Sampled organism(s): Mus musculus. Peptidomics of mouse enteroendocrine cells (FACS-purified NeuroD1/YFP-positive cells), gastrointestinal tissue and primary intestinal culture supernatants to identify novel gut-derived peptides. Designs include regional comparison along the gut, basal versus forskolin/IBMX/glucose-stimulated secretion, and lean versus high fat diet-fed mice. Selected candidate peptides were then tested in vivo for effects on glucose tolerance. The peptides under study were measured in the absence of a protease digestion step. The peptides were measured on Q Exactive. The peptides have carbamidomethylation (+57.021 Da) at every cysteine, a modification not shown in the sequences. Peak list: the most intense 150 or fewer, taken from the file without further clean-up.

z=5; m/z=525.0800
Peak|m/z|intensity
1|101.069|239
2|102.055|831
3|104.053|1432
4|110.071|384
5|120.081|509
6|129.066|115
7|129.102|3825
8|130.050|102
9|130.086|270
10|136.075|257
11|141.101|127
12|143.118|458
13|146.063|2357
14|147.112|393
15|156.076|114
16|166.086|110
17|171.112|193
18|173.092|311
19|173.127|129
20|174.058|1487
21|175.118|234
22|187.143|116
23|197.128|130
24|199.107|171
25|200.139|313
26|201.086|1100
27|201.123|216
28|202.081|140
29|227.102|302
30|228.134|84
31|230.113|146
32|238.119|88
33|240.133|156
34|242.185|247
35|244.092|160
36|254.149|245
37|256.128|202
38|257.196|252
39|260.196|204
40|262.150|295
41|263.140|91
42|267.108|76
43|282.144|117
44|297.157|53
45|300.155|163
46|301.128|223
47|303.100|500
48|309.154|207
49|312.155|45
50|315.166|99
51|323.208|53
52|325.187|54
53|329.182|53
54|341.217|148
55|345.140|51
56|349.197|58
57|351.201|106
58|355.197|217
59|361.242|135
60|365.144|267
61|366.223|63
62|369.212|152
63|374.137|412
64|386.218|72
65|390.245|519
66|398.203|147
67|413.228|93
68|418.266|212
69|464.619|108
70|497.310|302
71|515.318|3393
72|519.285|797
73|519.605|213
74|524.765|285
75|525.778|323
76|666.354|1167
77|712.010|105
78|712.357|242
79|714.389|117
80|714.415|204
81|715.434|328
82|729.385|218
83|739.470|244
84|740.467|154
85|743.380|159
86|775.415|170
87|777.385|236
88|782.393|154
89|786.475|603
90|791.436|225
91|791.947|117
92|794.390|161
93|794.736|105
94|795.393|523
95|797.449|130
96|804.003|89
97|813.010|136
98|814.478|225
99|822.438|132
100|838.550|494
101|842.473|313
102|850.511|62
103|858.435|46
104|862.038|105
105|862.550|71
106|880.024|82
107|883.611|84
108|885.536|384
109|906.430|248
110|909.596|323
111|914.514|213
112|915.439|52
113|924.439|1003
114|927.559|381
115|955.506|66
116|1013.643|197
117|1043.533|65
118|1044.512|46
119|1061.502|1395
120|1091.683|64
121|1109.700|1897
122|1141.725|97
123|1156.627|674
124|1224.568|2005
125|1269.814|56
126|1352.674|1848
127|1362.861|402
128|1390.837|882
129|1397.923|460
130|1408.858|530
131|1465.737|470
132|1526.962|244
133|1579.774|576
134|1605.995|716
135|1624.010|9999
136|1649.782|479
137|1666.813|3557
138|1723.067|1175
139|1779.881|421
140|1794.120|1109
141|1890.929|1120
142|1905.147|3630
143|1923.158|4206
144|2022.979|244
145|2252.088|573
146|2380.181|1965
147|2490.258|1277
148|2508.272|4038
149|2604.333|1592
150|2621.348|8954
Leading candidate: IKKTQDQISNIKYHEEFEKSR
Assignment confidence: confident
Mods: none
Elemental formula: C115H185N33O37
Monoisotopic mass: 2620.3609 Da
Error: +1.0 ppm
Share of listed intensity explained: 39%
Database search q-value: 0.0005
Protein match: LIM and SH3 domain protein 1 (Lasp1, Q61792)
Location: 110-130
Residues whose order the peaks leave open: T4-Q5, I11-K12
Peak annotations: imm. Q = 101.069, imm. E = 102.055, imm. H = 110.071, imm. F = 120.081, imm. Y = 136.075, y1 = 175.118, b2 = 242.185, y2 = 262.150, ISN-H2O internal = 297.157, ISN internal = 315.166, QIS internal = 329.182, TQD internal = 345.140, b6-NH3++ = 349.197, b10+++ = 386.218, y3 = 390.245, y6++ = 398.203, b7-NH3++ = 413.228, y4 = 519.285, y5 = 666.354, b6 = 714.415, y6-H2O = 777.385, y6 = 795.393, a7 = 814.478, b7 = 842.473, y7-H2O = 906.430, y7 = 924.439, b17-NH3++ = 1043.533, y8 = 1061.502, b10 = 1156.627, y9 = 1224.568, y11 = 1465.737, y12 = 1579.774, y13-NH3 = 1649.782, y13 = 1666.813, y14 = 1779.881, y15-NH3 = 1890.929, y16 = 2022.979, y18 = 2252.088, y19 = 2380.181, y20-H2O = 2490.258, y20 = 2508.272, p = 2621.348